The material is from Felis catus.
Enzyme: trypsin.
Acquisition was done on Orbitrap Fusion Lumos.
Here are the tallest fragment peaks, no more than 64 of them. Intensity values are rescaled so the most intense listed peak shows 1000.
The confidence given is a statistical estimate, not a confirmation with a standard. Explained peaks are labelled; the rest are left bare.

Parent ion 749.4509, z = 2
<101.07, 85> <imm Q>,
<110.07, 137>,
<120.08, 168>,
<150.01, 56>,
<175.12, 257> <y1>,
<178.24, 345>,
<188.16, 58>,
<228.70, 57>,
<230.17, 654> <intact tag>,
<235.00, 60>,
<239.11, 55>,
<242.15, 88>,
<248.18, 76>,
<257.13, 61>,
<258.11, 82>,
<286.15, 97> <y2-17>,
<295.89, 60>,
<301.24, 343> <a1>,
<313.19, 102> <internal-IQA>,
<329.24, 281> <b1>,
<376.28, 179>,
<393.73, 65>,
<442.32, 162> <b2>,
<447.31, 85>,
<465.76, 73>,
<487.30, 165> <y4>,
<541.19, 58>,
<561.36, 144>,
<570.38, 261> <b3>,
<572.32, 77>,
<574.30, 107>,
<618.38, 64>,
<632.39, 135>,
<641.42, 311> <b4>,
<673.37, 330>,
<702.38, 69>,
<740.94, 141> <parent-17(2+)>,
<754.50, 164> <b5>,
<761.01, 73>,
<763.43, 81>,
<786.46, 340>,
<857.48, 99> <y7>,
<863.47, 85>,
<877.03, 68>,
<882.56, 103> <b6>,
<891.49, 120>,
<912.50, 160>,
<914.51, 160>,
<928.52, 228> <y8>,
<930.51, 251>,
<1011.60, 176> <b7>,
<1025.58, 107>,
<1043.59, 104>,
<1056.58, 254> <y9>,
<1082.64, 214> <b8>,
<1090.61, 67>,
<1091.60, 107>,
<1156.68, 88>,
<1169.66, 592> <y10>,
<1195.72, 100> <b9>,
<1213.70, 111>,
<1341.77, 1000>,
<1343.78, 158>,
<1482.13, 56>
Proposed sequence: (+229.16)-VIQALQEALQR
Est. probability: 0.99
Close rivals: none found
Molecular formula: C63[13C]4H117N18[15N]O19
Monoisotopic mass: 1496.8878 Da
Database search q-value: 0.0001
From protein: Alanine--glyoxylate aminotransferase (AGXT, P41689)
Neutral mass: 1496.887 Da
Order not fixed by the main ion series: none